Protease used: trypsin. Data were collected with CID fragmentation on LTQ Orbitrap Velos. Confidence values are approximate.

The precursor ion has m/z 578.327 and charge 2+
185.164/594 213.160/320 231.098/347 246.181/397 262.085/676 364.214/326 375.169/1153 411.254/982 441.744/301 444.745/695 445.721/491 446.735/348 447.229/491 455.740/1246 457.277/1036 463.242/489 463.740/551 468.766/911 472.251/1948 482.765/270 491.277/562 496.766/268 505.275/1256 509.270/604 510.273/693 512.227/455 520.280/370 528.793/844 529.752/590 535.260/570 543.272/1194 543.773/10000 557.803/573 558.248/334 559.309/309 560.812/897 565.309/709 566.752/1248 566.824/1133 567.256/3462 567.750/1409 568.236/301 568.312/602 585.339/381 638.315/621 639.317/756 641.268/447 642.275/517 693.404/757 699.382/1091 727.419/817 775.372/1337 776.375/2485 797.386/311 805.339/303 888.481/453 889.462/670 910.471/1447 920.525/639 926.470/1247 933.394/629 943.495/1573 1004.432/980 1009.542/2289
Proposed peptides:
- VLSERNPNVK	confident
Mods: none | Intensity explained: 32% | Backbone bonds with an ion: 7 of 9 | Measured neutral mass: 1154.639 Da | Residues whose order the peaks leave open: S3-E4, P7-N8
Labelled peaks:
ion	m/z
a2	185.164
b2	213.160
y2	246.181
y6++	364.214
b8-H2O++	446.735
b8-NH3++	447.229
b8++	455.740
y4	457.277
y8-H2O++	463.242
y8-NH3++	463.740
y8++	472.251
b9-NH3++	496.766
b9++	505.275
y9-NH3++	520.280
y9++	528.793
b5-NH3	568.312
b5	585.339
b6	699.382
y6	727.419
b8	910.471
y8-NH3	926.470
y8	943.495
b9	1009.542